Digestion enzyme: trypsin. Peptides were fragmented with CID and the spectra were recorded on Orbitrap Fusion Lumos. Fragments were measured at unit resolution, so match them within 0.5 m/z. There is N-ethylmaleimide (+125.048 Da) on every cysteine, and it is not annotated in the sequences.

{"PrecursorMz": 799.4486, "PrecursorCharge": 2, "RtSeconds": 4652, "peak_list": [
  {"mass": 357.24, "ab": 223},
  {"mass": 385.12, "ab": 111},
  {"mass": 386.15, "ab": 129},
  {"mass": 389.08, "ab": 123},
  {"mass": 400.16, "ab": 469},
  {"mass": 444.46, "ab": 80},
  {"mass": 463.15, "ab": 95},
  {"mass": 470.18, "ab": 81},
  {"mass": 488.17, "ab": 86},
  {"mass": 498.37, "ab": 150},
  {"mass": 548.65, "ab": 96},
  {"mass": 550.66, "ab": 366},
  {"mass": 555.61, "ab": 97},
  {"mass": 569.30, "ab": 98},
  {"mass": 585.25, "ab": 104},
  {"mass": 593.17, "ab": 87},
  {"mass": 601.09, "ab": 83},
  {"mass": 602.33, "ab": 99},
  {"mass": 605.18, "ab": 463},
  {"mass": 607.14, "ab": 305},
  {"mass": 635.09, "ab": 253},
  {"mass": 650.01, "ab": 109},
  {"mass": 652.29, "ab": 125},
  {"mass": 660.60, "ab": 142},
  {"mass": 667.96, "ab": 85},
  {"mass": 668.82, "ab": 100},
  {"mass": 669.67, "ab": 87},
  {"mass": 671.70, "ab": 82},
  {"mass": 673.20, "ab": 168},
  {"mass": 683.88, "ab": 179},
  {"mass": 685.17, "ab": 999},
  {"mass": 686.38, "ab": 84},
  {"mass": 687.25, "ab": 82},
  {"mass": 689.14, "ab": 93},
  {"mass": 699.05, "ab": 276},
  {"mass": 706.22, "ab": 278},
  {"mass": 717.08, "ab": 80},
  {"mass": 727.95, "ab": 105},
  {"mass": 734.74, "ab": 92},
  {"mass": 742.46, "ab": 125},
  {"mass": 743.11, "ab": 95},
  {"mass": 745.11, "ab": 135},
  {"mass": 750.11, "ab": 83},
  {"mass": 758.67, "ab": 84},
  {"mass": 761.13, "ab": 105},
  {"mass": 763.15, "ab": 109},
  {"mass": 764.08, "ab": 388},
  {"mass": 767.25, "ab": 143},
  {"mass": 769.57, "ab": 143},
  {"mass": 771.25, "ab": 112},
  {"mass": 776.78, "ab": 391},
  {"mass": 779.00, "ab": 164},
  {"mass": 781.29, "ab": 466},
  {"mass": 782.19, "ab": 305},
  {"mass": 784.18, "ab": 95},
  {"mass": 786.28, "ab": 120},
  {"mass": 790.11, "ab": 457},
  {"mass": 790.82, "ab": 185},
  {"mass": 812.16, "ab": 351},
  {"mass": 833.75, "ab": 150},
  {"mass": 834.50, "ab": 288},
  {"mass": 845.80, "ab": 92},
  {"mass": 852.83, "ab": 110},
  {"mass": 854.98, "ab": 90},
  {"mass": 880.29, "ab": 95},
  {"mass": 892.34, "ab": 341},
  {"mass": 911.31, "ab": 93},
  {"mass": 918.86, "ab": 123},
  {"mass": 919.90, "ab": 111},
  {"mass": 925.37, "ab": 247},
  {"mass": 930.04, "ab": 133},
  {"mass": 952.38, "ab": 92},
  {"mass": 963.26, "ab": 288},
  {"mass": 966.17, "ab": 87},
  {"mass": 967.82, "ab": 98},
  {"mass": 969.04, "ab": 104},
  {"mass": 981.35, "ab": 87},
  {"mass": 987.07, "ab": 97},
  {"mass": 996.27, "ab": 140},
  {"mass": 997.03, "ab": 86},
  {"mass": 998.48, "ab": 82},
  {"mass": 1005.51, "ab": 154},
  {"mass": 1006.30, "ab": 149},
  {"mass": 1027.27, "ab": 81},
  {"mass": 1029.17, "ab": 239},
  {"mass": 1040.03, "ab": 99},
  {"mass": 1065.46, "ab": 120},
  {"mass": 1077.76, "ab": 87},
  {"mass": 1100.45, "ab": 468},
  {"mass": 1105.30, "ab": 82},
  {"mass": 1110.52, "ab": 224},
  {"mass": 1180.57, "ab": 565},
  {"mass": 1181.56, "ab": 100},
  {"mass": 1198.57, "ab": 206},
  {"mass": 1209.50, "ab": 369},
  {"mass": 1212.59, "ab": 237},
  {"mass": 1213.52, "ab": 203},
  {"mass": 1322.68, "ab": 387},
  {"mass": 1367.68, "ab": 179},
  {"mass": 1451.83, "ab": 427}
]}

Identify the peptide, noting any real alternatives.
RNDAELILANVIEK
ID confidence: 0.99

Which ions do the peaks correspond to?
389.08 [y3] | 488.17 [y4] | 602.33 [y5] | 673.20 [y6] | 786.28 [y7] | 1212.59 [y11] | 607.14 [y11++] | 386.15 [b3] | 699.05 [b6] | 812.16 [b7] | 925.37 [b8] | 1110.52 [b10] | 1209.50 [b11] | 605.18 [b11++] | 1322.68 [b12] | 1451.83 [b13] | 470.18 [y4-H2O] | 585.25 [y5-NH3] | 717.08 [b13-H2O++] | 790.11 [p-H2O++] | 1213.52 [y11 M+1]

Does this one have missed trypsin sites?
1 (after R1).

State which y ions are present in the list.
y3, y4, y5, y6, y7 and y11.